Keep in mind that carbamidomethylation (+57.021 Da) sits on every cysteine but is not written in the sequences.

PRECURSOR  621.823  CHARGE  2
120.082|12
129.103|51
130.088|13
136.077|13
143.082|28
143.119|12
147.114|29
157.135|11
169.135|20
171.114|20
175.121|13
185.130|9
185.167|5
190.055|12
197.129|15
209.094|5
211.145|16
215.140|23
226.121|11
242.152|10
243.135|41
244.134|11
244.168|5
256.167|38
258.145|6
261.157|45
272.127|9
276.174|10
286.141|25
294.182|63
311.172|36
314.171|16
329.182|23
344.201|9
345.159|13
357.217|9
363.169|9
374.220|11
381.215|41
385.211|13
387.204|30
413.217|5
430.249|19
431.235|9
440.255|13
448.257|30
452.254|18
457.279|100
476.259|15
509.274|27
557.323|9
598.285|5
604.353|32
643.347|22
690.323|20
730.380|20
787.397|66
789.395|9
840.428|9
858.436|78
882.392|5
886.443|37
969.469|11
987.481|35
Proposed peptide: AALEAGSGEPVNK, probability 99%
Chemical formula: C52H87N15O20
Monoisotopic mass: 1241.6252 Da
Share of listed intensity explained: 46%
Bond coverage: 9 of 12
Neutral mass: 1241.631 Da
Cleavage: one end was not made by the enzyme
Fragment annotation:
120.082|12 (?)
129.103|51 (y1-H2O)
130.088|13 (y1-NH3)
136.077|13 (?)
143.082|28 (b2)
143.119|12 (?)
147.114|29 (y1)
157.135|11 (?)
169.135|20 (?)
171.114|20 (?)
175.121|13 (?)
185.130|9 (?)
185.167|5 (?)
190.055|12 (?)
197.129|15 (?)
209.094|5 (?)
211.145|16 (?)
215.140|23 (?)
226.121|11 (?)
242.152|10 (?)
243.135|41 (?)
244.134|11 (y2-NH3)
244.168|5 (?)
256.167|38 (b3)
258.145|6 (?)
261.157|45 (y2)
272.127|9 (?)
276.174|10 (?)
286.141|25 (?)
294.182|63 (?)
311.172|36 (int. PVN)
314.171|16 (int. ALE)
329.182|23 (?)
344.201|9 (?)
345.159|13 (?)
357.217|9 (a4)
363.169|9 (?)
374.220|11 (?)
381.215|41 (?)
385.211|13 (b4)
387.204|30 (?)
413.217|5 (?)
430.249|19 (?)
431.235|9 (?)
440.255|13 (y4-NH3)
448.257|30 (?)
452.254|18 (?)
457.279|100 (y4)
476.259|15 (?)
509.274|27 (?)
557.323|9 (?)
598.285|5 (?)
604.353|32 (?)
643.347|22 (y6)
690.323|20 (?)
730.380|20 (y7)
787.397|66 (y8)
789.395|9 (?)
840.428|9 (y9-H2O)
858.436|78 (y9)
882.392|5 (?)
886.443|37 (?)
969.469|11 (y10-H2O)
987.481|35 (y10)

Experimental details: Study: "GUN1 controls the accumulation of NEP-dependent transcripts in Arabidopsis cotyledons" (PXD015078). Sample source (organism): Arabidopsis thaliana. The sample: strain: Col-0; genotype: wild type; material: seedlings (cotyledons); treatment: none (no lincomycin); time: 6 days after sowing; extract: soluble protein fraction. Proteins were digested with trypsin. Tandem mass spectra were obtained on Q Exactive.